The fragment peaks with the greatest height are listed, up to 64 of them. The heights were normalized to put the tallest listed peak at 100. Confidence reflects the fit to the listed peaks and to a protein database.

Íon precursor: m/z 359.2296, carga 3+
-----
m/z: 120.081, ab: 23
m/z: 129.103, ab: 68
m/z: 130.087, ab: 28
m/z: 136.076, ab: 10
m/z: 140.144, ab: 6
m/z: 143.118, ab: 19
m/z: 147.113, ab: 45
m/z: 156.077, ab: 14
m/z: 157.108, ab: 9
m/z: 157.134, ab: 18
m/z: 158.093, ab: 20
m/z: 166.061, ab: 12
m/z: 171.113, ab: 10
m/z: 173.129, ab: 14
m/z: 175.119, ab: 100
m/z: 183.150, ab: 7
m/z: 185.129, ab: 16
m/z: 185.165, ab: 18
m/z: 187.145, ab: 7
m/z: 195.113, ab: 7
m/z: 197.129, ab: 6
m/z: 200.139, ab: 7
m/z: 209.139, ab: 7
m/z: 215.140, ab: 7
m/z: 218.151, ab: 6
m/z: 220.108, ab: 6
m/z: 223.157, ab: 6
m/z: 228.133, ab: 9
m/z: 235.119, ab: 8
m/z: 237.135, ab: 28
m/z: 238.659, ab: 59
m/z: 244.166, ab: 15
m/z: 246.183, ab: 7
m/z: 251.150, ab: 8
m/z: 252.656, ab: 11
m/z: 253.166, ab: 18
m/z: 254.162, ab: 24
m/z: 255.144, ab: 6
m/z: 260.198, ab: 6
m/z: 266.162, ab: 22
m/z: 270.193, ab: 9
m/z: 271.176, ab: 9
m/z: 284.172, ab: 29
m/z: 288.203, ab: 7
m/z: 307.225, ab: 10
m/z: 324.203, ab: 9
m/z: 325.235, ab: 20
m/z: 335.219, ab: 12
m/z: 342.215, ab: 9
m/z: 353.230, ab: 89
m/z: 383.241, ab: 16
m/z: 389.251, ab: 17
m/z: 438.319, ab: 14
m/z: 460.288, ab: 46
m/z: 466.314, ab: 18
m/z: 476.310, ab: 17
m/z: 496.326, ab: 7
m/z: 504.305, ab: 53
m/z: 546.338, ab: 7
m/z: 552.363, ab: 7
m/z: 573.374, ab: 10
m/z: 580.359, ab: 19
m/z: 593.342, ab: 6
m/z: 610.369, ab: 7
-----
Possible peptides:
1. RPVINIVHK [0.99]
Theoretical neutral mass: 1074.6662 Da
Mass error: +0.7 ppm
Share of listed intensity explained: 43%
Bond coverage: 8 of 8
Source protein: Integrin alpha-3 (ITGA3, P26006)
Position in protein: 463-471
Protein's organism: Homo sapiens
Measured neutral mass: 1074.667 Da
Residues whose order the peaks leave open: none
Assigned peaks:
-----
m/z: 120.081, ab: 23, label: n/a
m/z: 129.103, ab: 68, label: y1-H2O
m/z: 130.087, ab: 28, label: y1-NH3
m/z: 136.076, ab: 10, label: n/a
m/z: 140.144, ab: 6, label: n/a
m/z: 143.118, ab: 19, label: n/a
m/z: 147.113, ab: 45, label: y1
m/z: 156.077, ab: 14, label: n/a
m/z: 157.108, ab: 9, label: n/a
m/z: 157.134, ab: 18, label: n/a
m/z: 158.093, ab: 20, label: n/a
m/z: 166.061, ab: 12, label: n/a
m/z: 171.113, ab: 10, label: n/a
m/z: 173.129, ab: 14, label: n/a
m/z: 175.119, ab: 100, label: n/a
m/z: 183.150, ab: 7, label: n/a
m/z: 185.129, ab: 16, label: n/a
m/z: 185.165, ab: 18, label: n/a
m/z: 187.145, ab: 7, label: n/a
m/z: 195.113, ab: 7, label: n/a
m/z: 197.129, ab: 6, label: n/a
m/z: 200.139, ab: 7, label: n/a
m/z: 209.139, ab: 7, label: n/a
m/z: 215.140, ab: 7, label: n/a
m/z: 218.151, ab: 6, label: n/a
m/z: 220.108, ab: 6, label: n/a
m/z: 223.157, ab: 6, label: n/a
m/z: 228.133, ab: 9, label: n/a
m/z: 235.119, ab: 8, label: n/a
m/z: 237.135, ab: 28, label: b2-NH3
m/z: 238.659, ab: 59, label: n/a
m/z: 244.166, ab: 15, label: n/a
m/z: 246.183, ab: 7, label: n/a
m/z: 251.150, ab: 8, label: n/a
m/z: 252.656, ab: 11, label: n/a
m/z: 253.166, ab: 18, label: n/a
m/z: 254.162, ab: 24, label: b2
m/z: 255.144, ab: 6, label: n/a
m/z: 260.198, ab: 6, label: n/a
m/z: 266.162, ab: 22, label: y2-H2O
m/z: 270.193, ab: 9, label: n/a
m/z: 271.176, ab: 9, label: n/a
m/z: 284.172, ab: 29, label: y2
m/z: 288.203, ab: 7, label: n/a
m/z: 307.225, ab: 10, label: n/a
m/z: 324.203, ab: 9, label: n/a
m/z: 325.235, ab: 20, label: a3
m/z: 335.219, ab: 12, label: b3-H2O
m/z: 342.215, ab: 9, label: n/a
m/z: 353.230, ab: 89, label: b3
m/z: 383.241, ab: 16, label: y3
m/z: 389.251, ab: 17, label: n/a
m/z: 438.319, ab: 14, label: a4
m/z: 460.288, ab: 46, label: y8²⁺
m/z: 466.314, ab: 18, label: b4
m/z: 476.310, ab: 17, label: n/a
m/z: 496.326, ab: 7, label: y4
m/z: 504.305, ab: 53, label: n/a
m/z: 546.338, ab: 7, label: n/a
m/z: 552.363, ab: 7, label: a5
m/z: 573.374, ab: 10, label: n/a
m/z: 580.359, ab: 19, label: b5
m/z: 593.342, ab: 6, label: y5-NH3
m/z: 610.369, ab: 7, label: y5
-----

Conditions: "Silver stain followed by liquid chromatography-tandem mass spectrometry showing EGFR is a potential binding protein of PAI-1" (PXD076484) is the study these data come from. The sample originates from Homo sapiens. The study sought proteins binding plasminogen activator inhibitor-1 (PAI-1, SERPINE1) in human pancreatic ductal adenocarcinoma cells. Flag-tagged PAI-1 was immunoprecipitated from Panc-1 cells, separated by gel with silver staining, and analysed by LC-MS/MS; EGFR emerged as a candidate binding partner. Experimental condition: strain: Panc-1; material: pancreatic ductal adenocarcinoma cells; treatment: pull-down with bait Flag-PAI-1; extract: anti-Flag immunoprecipitate. Digestion was done with trypsin. Instrument: Q Exactive Plus, HCD.